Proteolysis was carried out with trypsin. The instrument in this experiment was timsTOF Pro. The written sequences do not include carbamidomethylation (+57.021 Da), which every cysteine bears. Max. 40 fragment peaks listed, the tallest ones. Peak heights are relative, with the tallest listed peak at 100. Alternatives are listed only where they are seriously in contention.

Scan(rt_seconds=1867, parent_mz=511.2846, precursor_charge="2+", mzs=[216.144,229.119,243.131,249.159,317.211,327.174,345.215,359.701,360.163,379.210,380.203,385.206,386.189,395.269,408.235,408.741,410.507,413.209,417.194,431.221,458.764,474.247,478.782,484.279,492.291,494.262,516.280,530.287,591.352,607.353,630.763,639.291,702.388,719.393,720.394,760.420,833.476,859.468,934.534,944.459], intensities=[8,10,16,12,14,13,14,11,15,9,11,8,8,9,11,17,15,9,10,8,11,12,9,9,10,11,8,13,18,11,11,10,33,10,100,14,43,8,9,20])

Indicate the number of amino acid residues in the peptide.
It contains 9 residues.

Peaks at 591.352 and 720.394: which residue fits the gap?
A gap of 129.042 fits glutamate (E), residue mass 129.043.

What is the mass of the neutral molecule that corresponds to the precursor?
Take the m/z, subtract 1.00728, multiply what remains by 2, and you get 1020.555 Da.

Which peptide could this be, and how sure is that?
STLEVIMTK
Estimated confidence: very strong

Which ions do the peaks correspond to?
379.210 -> y3, 492.291 -> y4, 591.352 -> y5, 720.394 -> y6, 833.476 -> y7, 934.534 -> y8, 431.221 -> b4, 530.287 -> b5, 702.388 -> y6-H2O, 408.235 -> y7-H2O^2+, 408.741 -> y7-NH3^2+, 458.764 -> y8-H2O^2+, 413.209 -> b4-H2O, 229.119 -> internal-EV

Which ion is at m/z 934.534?
That's y8 at m/z 934.534, in other words the last 8 residues (TLEVIMTK), charge 1+.